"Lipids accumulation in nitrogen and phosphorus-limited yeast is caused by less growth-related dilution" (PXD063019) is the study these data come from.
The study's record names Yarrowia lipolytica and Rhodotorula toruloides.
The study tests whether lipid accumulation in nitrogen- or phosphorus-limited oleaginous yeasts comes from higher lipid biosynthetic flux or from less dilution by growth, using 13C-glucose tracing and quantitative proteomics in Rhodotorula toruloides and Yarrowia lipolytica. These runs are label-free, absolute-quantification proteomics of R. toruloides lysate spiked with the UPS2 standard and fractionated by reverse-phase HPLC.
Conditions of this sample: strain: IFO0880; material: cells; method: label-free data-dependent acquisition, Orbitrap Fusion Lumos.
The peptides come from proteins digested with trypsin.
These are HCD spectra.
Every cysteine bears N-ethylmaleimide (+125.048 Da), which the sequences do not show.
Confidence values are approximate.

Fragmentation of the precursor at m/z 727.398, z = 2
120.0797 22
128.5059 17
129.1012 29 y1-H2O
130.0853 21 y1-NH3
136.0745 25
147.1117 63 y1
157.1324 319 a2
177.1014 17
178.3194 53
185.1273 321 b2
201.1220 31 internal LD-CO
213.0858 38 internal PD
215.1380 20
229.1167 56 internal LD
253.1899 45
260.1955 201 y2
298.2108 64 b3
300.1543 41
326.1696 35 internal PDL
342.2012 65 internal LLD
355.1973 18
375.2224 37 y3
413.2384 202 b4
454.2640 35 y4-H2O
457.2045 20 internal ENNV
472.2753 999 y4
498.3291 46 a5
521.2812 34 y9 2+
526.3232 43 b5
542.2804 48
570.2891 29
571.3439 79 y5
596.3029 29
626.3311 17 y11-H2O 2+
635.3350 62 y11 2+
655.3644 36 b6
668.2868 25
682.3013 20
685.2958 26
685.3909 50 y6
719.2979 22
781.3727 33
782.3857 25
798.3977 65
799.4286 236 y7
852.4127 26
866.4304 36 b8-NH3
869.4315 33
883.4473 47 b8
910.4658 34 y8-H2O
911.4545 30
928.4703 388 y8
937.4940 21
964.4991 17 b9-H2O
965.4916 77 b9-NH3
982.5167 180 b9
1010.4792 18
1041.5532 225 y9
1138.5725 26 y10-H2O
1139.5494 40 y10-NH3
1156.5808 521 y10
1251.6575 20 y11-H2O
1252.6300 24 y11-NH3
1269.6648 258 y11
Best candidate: ALLDLENNVPDLK (confidence 99%)
Molecular formula: C64H108N16O22
Explained intensity: 88%
Cleavages seen: 11 of 12
Measured neutral mass: 1452.781 Da